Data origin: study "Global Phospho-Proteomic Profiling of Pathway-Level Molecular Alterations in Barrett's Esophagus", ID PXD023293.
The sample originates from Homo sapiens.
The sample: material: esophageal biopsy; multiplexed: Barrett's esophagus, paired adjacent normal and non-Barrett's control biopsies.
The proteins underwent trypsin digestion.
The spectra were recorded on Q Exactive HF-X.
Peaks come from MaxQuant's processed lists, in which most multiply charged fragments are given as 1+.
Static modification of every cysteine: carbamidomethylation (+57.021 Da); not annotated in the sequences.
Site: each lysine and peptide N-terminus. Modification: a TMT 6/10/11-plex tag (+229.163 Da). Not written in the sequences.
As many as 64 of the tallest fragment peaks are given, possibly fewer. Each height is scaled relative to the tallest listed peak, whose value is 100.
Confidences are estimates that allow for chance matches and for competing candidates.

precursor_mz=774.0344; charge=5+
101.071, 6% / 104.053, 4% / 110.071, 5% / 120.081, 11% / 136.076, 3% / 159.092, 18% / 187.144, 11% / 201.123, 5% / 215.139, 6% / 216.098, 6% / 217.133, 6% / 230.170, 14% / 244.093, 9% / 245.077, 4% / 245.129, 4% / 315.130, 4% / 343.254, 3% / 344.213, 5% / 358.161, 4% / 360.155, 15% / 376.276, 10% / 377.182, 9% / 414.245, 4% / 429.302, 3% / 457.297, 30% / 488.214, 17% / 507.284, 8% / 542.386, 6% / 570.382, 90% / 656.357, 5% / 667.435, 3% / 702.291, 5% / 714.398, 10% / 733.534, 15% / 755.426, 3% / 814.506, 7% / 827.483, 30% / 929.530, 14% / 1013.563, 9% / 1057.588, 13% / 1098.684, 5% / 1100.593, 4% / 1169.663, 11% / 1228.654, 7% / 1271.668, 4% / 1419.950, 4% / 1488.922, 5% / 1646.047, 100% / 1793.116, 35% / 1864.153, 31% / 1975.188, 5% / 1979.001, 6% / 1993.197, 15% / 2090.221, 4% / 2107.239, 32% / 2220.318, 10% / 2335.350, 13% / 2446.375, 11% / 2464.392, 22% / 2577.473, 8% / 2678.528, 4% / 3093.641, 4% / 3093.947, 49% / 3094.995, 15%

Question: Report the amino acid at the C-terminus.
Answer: That is lysine (K).

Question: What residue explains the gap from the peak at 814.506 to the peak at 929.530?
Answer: The residue matching the gap of 115.024 is aspartate (D), residue mass 115.027.

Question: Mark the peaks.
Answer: 376.276 = y1 +K, 733.534 = y2 +K, 1419.950 = y6, 1646.047 = y8 +PE, 1793.116 = y9 +F, 1864.153 = y10 +A, 1993.197 = y11 +E, 2107.239 = y12 +N, 2220.318 = y13 +L, 2335.350 = y14 +D, 2464.392 = y15 +E, 2577.473 = y16 +I, 2678.528 = y17 +T, 344.213 = b1 +N, 457.297 = b2 +L, 570.382 = b3 +I, 667.435 = b4 +P, 814.506 = b5 +F, 929.530 = b6 +D, 1057.588 = b7 +Q, 1975.188 = y11-H2O, 2090.221 = y12-NH3, 2446.375 = y15-H2O, 1271.668 = b9-H2O, 429.302 = a2, 542.386 = a3, 187.144 = internal TI-CO, 215.139 = internal TI, 216.098 = internal DQ-CO, 217.133 = internal PF-CO, 244.093 = internal DQ, 245.077 = internal ED, 245.129 = internal PF, 315.130 = internal NEA, 358.161 = internal IED, 360.155 = internal PFD, 488.214 = internal PFDQ, 101.071 = Imm-Q, 104.053 = Imm-M, 120.081 = Imm-F, 230.170 = intact tag

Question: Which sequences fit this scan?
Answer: {"NLIPFDQMTIEDLNEAFPETKLDKK": "almost certain"}